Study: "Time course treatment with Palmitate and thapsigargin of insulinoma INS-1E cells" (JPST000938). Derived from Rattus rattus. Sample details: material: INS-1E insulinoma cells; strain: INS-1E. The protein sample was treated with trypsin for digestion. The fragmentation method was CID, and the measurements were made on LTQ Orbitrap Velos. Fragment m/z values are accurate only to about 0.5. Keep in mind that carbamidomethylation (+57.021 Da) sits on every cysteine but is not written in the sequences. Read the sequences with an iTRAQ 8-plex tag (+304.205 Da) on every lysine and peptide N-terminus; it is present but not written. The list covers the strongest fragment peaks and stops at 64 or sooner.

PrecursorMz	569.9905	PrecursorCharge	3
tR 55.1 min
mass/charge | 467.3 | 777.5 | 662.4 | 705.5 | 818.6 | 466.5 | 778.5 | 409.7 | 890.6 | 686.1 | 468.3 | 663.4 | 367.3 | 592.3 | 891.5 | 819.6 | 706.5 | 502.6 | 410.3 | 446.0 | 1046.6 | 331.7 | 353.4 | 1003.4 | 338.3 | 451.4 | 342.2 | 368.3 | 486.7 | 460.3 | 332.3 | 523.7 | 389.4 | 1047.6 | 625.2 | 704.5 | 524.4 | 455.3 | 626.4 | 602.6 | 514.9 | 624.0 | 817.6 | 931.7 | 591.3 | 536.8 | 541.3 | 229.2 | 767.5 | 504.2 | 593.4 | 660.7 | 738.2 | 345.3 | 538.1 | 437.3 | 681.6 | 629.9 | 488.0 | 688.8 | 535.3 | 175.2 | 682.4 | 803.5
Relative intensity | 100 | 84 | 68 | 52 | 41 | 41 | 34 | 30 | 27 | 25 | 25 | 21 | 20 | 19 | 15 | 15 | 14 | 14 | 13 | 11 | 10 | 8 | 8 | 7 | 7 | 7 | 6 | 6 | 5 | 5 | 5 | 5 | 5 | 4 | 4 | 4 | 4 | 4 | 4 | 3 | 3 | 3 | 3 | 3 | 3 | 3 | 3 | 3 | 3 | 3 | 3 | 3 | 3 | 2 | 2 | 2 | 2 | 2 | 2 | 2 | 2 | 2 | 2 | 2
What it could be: {"DTALLLDPNIYR": "99%"}
PTMs: only the fixed ones
Theoretical neutral mass: 1706.9510 Da
Residues whose order the peaks leave open: D1-A3, P8-N9
Fragment ions: y1+ (175.2), y5++ (331.7), y2+ (338.3), y6++ (389.4), y7++ (446.0), y3+ (451.4), b6++ (466.5), y8++ (502.6), b7-H2O++ (514.9), b3+ (592.3), b3+ iso1 (593.4), y5+ (662.4), y5+ iso1 (663.4), b10++ (686.1), b4+ (705.5), b4+ iso1 (706.5), b11++ (767.5), y6+ (777.5), y6+ iso1 (778.5), b5+ (818.6), b5+ iso1 (819.6), y7+ (890.6), y7+ iso1 (891.5), b6+ (931.7), b7+ (1046.6), b7+ iso1 (1047.6)